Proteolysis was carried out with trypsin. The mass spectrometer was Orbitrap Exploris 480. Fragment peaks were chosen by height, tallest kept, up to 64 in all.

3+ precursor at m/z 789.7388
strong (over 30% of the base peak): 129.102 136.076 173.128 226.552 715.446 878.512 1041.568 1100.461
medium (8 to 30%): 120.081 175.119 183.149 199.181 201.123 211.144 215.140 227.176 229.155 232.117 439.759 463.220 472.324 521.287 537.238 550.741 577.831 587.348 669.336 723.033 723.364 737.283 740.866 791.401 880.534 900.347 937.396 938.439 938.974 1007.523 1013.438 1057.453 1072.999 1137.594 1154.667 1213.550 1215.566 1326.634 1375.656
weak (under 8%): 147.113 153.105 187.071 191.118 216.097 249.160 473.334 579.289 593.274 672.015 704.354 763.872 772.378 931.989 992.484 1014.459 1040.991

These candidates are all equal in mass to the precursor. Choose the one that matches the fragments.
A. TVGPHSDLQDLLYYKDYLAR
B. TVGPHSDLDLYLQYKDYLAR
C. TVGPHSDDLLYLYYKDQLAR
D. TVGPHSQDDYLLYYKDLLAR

Selected: D, TVGPHSQDDYLLYYKDLLAR.

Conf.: 99%
Labelled peaks: imm Y (136.076) | a2 (173.128) | y1 (175.119) | int(LL-CO) (199.181) | b2 (201.123) | int(SQ) (216.097) | int(LL) (227.176) | y7++ (439.759) | y4 (472.324) | y8++ (521.287) | b10++ (550.741) | y9++ (577.831) | b6 (579.289) | y5 (587.348) | y6 (715.446) | y18+++ (723.033) | y18+++ iso1 (723.364) | y7 (878.512) | b9 (937.396) | y8 (1041.568) | b10 (1100.461) | y9 (1154.667) | b11 (1213.550) | b12 (1326.634)